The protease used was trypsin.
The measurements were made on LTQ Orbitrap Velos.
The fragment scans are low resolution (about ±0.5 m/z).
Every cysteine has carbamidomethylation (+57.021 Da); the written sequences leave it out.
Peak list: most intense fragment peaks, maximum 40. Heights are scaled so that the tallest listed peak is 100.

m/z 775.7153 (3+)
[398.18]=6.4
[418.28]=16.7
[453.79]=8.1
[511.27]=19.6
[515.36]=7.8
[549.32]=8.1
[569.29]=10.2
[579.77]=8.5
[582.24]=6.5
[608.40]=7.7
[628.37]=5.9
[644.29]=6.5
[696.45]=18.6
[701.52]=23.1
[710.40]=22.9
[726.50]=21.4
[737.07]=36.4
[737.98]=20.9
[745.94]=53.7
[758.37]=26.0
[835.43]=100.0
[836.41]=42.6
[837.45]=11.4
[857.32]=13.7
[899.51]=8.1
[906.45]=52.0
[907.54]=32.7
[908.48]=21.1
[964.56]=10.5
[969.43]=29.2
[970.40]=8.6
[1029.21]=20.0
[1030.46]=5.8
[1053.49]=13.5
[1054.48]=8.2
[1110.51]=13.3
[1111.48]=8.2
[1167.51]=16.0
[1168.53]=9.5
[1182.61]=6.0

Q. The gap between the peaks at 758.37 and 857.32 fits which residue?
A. The separation is 98.95, consistent with valine (V) at residue mass 99.07.

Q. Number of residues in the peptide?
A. 22 residues in total.

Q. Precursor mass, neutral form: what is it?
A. 2324.124 Da, which is the difference m/z − 1.00728 multiplied by 3.

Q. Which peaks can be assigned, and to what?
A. 398.18 -> y3; 511.27 -> y4; 835.43 -> y7; 418.28 -> y7 2+; 906.45 -> y8; 453.79 -> y8 2+; 1053.49 -> y9; 1110.51 -> y10; 1167.51 -> y11; 644.29 -> b6; 758.37 -> b7; 857.32 -> b8; 515.36 -> b10 2+; 579.77 -> b11 2+; 608.40 -> b12 2+; 710.40 -> b14 2+; 745.94 -> b15 2+; 964.56 -> b19 2+; 836.41 -> y7 13C; 907.54 -> y8 13C; 1054.48 -> y9 13C; 1111.48 -> y10 13C; 1168.53 -> y11 13C

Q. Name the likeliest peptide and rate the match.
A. YGK(+8)DATNVGDEGGFAPNILENK(+8) - high